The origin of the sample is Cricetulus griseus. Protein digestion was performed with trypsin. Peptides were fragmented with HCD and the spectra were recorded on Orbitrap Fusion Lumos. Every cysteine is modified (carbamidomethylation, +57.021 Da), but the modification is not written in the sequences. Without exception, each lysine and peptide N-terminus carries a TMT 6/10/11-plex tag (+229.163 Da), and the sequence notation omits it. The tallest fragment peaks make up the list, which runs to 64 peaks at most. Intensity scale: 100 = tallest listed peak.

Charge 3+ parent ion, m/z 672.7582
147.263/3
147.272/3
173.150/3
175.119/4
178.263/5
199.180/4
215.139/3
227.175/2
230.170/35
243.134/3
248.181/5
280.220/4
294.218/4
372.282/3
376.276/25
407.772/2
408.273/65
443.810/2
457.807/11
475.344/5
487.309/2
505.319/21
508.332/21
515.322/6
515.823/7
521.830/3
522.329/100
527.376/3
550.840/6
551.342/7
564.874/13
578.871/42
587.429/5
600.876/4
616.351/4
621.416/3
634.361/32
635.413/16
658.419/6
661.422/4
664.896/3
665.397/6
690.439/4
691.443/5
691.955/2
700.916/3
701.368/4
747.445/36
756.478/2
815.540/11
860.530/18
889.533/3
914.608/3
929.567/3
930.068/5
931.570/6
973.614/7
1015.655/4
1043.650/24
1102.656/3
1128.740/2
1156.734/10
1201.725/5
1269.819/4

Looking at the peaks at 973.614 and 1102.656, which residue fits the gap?
Gap: 129.042 | Match: glutamate (E) | Residue mass: 129.043

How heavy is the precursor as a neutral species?
From (m/z − 1.00728) × 3 we get 2015.253 Da.

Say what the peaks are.
376.276 = y1; 505.319 = y2; 634.361 = y3; 747.445 = y4; 860.530 = y5; 973.614 = y6; 487.309 = y6²⁺; 1102.656 = y7; 1201.725 = y8; 587.429 = b1; 294.218 = b1²⁺; 815.540 = b3; 408.273 = b3²⁺; 914.608 = b4; 457.807 = b4²⁺; 1043.650 = b5; 522.329 = b5²⁺; 1156.734 = b6; 578.871 = b6²⁺; 1269.819 = b7; 635.413 = b7²⁺; 691.955 = b8²⁺; 756.478 = b9²⁺; 616.351 = y3-H2O; 1015.655 = a5; 1128.740 = a6; 199.180 = int. II-CO; 215.139 = int. EI-CO; 227.175 = int. II; 243.134 = int. EI; 230.170 = cleaved tag

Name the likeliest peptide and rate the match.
{"KLDVEIILEEK": "near certain, 99%"}

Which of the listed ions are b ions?
b1, b3, b4, b5, b6, b7, b8 and b9.

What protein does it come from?
mRNA cap guanine-N(7) methyltransferase (Rnmt, A0A8C2QPL7), residues 83 to 93 (shared; other genes: 2).

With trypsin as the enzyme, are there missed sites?
1 altogether: after K1.

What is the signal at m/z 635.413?
It is b7²⁺ at m/z 635.413: the first 7 residues (KLDVEII), charge 2+.